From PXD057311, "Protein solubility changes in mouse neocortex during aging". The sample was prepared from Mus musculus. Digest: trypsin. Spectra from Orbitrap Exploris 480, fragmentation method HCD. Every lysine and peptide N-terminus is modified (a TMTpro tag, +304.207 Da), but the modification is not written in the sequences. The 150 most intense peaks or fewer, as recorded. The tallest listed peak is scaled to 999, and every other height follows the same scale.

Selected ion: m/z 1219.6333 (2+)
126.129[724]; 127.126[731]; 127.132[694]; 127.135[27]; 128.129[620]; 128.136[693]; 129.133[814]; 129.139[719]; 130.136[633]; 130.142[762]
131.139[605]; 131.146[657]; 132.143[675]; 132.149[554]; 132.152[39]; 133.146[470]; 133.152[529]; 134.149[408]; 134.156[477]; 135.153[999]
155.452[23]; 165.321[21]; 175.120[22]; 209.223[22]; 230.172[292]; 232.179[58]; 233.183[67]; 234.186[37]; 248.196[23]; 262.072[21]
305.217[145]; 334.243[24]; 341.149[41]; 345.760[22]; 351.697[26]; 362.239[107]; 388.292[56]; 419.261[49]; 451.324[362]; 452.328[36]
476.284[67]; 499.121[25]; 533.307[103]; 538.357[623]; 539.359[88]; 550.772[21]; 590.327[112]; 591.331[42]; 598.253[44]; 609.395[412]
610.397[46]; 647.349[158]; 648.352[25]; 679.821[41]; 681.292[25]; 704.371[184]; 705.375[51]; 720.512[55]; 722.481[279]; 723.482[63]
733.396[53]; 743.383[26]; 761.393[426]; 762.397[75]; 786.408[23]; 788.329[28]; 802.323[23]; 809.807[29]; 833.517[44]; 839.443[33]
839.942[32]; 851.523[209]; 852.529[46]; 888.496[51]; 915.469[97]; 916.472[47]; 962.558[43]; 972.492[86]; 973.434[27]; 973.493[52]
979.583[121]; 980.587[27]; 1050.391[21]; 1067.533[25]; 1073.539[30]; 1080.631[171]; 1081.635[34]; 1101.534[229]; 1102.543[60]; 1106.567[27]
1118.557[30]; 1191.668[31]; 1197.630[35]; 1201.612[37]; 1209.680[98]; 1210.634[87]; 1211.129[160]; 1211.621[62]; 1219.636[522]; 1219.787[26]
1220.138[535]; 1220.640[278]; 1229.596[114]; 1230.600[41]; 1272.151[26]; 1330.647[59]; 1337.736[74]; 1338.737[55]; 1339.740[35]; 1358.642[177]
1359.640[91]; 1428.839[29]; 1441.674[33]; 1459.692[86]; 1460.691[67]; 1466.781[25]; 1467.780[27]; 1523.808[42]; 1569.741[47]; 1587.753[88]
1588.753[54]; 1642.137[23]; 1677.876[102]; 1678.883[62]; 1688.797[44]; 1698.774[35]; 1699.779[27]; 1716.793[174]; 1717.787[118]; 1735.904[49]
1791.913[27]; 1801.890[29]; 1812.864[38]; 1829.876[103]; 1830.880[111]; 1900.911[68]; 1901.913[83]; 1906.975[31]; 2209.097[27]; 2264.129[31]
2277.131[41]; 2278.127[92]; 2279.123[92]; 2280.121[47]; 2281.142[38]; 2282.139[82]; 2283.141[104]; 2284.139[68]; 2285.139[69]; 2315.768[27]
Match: GGGGGGGGPGGEQETQELASK (99%)
Molecular formula: C88[13C]14H166N26[15N]4O38; Bonds covered: 19 of 20; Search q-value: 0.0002; Species: Mus musculus; Order taken from the database: P9-G10
Peak labels:
y1	451.324
y2	538.357
y3	609.395
y4	722.481
y5	851.523
y6	979.583
y7	1080.631
y8	1209.680
y9	1337.736
y10	1466.781
y11	1523.808
y13	1677.876
y13(2+)	839.443
y15	1791.913
b1	362.239
b2	419.261
b3	476.284
b4	533.307
b5	590.327
b6	647.349
b7	704.371
b8	761.393
b10	915.469
b11	972.492
b12	1101.534
b13	1229.596
b14	1358.642
b15	1459.692
b16	1587.753
b17	1716.793
b18	1829.876
b19	1900.911
y5-H2O	833.517
y6-NH3	962.558
y8-H2O	1191.668
b8-H2O	743.383
b15-H2O	1441.674
b16-H2O	1569.741
b17-H2O	1698.774
b18-NH3	1812.864
a1	334.243
a8	733.396
a12	1073.539
a14	1330.647
a17	1688.797
a18	1801.890
parent-H2O(2+)	1210.634
parent-NH3(2+)	1211.129
parent(2+)	1219.636
int PGGE	341.149
int PGGEQE	598.253
tag ion	305.217
reporter	126.129
reporter	127.126
reporter	127.132
reporter	127.135
reporter	128.129
reporter	128.136
reporter	129.133
reporter	129.139
reporter	130.136
reporter	130.142
reporter	131.139
reporter	131.146
reporter	132.143
reporter	132.149
reporter	132.152
reporter	133.146
reporter	133.152
reporter	134.149
reporter	134.156
reporter	135.153
y1 13C	452.328
y2 13C	539.359
b5 13C	591.331
y3 13C	610.397
b6 13C	648.352
b7 13C	705.375
y4 13C	723.482
b8 13C	762.397
y13(2+) 13C	839.942
y5 13C	852.529
b10 13C	916.472
b11 13C	973.493
y6 13C	980.587
y7 13C	1081.635
b12 13C	1102.543
parent-NH3(2+) 13C	1211.621
parent(2+) 13C	1220.138
parent(2+) 13C2	1220.640
b13 13C	1230.600
y9 13C	1338.737
y9 13C2	1339.740
b14 13C	1359.640
b15 13C	1460.691
y10 13C	1467.780
b16 13C	1588.753
y13 13C	1678.883
b17-H2O 13C	1699.779
b17 13C	1717.787
b18 13C	1830.880
b19 13C	1901.913